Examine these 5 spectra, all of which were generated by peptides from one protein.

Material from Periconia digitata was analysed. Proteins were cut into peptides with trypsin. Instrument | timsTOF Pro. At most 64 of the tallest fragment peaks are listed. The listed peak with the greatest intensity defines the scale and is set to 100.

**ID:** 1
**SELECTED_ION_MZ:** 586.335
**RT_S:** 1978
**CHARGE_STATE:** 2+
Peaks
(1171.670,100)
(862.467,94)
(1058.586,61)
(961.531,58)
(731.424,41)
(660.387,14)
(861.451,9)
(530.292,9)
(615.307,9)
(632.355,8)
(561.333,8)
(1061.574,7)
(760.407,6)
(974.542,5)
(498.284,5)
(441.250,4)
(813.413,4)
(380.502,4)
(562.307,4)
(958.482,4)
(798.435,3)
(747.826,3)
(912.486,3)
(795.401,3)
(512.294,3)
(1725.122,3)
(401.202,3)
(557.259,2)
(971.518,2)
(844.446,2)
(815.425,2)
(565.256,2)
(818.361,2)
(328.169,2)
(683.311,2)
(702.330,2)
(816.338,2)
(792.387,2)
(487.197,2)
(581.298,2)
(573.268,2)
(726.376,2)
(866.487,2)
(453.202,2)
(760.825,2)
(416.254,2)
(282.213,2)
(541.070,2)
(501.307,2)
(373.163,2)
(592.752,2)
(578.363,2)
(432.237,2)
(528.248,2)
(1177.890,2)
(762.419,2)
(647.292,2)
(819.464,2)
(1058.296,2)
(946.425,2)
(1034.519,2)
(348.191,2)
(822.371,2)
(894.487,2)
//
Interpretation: LPVMAVDSVLK (almost certain, 99%)
Assigned peaks: a3+ 282.213 | PVM internal 328.169 | VDSV internal 401.202 | b4+ 441.250 | b5+ 512.294 | y6+ 660.387 | b7+ 726.376 | y7+ 731.424 | b8-H2O+ 795.401 | b8+ 813.413 | y8-H2O+ 844.446 | y8+ 862.467 | b9+ 912.486 | y9+ 961.531 | y10+ 1058.586 | prec+ 1171.670

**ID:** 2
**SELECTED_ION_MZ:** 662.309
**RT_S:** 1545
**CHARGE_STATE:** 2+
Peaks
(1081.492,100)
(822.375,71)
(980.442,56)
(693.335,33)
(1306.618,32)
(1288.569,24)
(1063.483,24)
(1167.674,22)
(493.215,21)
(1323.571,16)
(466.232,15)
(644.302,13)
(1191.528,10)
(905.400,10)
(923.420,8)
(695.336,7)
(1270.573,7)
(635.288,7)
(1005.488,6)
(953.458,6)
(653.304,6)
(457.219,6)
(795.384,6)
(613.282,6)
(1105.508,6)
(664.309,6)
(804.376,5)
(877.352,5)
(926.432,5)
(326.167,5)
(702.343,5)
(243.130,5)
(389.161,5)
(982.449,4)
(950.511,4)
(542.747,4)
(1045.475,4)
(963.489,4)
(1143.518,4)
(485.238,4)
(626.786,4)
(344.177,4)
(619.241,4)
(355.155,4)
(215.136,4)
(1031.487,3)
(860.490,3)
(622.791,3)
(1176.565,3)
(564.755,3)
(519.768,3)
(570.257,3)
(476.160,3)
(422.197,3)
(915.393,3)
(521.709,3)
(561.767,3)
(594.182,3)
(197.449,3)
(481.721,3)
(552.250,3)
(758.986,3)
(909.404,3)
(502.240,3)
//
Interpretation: ELTGTESIC[+57.0215]WK (almost certain, 99%)
Assigned peaks: a2+ 215.136 | b2+ 243.130 | b3-H2O+ 326.167 | b3+ 344.177 | TGTE internal 389.161 | y8-H2O++ 481.721 | y3+ 493.215 | b5+ 502.240 | b6-H2O+ 613.282 | prec-H2O++ 653.304 | y5+ 693.335 | y6-H2O+ 804.376 | y6+ 822.375 | y7-H2O+ 905.400 | y7+ 923.420 | y8+ 980.442 | y9-H2O+ 1063.483 | y9+ 1081.492 | y10-H2O+ 1176.565

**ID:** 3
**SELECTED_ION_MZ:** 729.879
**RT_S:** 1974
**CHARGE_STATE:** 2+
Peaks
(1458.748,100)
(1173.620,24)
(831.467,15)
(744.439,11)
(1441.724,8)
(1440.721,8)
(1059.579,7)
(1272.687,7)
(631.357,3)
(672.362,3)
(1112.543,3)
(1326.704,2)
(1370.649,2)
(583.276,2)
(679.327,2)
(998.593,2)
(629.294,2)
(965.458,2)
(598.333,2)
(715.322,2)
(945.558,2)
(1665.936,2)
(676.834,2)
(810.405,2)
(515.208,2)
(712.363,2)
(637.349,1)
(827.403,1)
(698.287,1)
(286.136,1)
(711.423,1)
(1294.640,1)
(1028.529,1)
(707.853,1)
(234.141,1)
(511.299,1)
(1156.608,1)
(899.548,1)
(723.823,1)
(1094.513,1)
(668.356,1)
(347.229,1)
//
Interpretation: DAVNDLSLHFLSK (almost certain, 99%)
Assigned peaks: y2+ 234.141 | b3+ 286.136 | y3+ 347.229 | LHFL internal 511.299 | b5+ 515.208 | y5+ 631.357 | y12++ 672.362 | b7-NH3+ 698.287 | b7+ 715.322 | y6+ 744.439 | b8-H2O+ 810.405 | y7+ 831.467 | b9+ 965.458 | y9+ 1059.579 | b10-H2O+ 1094.513 | b10+ 1112.543 | y10-NH3+ 1156.608 | y10+ 1173.620 | y11+ 1272.687 | b12-H2O+ 1294.640 | y12-NH3+ 1326.704 | prec+ 1458.748

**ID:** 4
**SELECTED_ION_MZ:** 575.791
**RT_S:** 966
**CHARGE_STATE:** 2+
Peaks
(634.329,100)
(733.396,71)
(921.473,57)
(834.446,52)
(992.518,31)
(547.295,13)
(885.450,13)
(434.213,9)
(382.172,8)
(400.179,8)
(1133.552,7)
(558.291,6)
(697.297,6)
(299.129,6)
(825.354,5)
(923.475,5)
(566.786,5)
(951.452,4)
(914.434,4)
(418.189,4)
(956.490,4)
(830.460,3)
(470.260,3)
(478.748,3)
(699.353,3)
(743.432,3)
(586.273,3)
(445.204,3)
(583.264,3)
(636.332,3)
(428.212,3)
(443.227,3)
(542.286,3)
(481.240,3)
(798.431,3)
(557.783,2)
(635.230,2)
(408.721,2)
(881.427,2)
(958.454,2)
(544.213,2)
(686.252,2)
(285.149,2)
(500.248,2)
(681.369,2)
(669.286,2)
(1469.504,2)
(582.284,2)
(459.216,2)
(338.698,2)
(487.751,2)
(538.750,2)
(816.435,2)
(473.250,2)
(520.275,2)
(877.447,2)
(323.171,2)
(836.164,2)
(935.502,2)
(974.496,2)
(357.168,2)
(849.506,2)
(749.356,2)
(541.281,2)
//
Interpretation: SAASTVSIVC[+57.0215]R (almost certain, 99%)
Assigned peaks: b4-H2O+ 299.129 | b5-H2O+ 400.179 | y7-H2O++ 408.721 | b5+ 418.189 | y3+ 434.213 | y9-H2O++ 487.751 | y4+ 547.295 | prec-H2O++ 566.786 | b7-H2O+ 586.273 | y5+ 634.329 | b8-H2O+ 699.353 | y6+ 733.396 | b9-H2O+ 798.431 | b9+ 816.435 | y7+ 834.446 | y8+ 921.473 | b10-H2O+ 958.454 | y9-H2O+ 974.496 | y9+ 992.518

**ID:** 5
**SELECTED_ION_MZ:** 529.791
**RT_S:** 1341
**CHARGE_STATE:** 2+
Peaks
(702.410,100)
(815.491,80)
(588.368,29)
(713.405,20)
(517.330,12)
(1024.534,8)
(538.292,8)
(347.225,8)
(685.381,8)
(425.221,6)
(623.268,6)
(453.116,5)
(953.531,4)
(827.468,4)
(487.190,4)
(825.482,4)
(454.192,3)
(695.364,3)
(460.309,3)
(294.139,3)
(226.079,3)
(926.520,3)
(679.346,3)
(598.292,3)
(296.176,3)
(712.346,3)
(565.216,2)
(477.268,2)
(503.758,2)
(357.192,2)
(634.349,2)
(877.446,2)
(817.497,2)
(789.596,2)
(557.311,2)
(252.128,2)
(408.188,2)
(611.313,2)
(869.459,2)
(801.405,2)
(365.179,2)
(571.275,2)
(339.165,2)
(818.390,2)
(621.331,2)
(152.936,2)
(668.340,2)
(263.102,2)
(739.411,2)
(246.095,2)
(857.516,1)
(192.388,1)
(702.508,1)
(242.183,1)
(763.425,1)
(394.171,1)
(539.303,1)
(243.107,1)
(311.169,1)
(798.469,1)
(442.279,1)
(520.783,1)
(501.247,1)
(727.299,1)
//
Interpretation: DQINAGISIK (almost certain, 99%)
Assigned peaks: b2-H2O+ 226.079 | y2-H2O+ 242.183 | NAG internal 243.107 | b3-H2O+ 339.165 | y3+ 347.225 | b4-NH3+ 454.192 | y4+ 460.309 | y5+ 517.330 | prec-H2O++ 520.783 | y6+ 588.368 | y7-NH3+ 685.381 | y7+ 702.410 | y8-NH3+ 798.469 | y8+ 815.491 | y9-NH3+ 926.520

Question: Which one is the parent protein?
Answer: T-complex protein 1 subunit delta (PDIGIT_LOCUS4559, A0A9W4U8Y1).

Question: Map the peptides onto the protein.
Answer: LPVMAVDSVLK (176-186), DAVNDLSLHFLSK (302-314), SAASTVSIVCR (375-385), ELTGTESICWK (436-446), DQINAGISIK (481-490).

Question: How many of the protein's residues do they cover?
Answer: Sequence coverage is 10% (56 of 534 residues).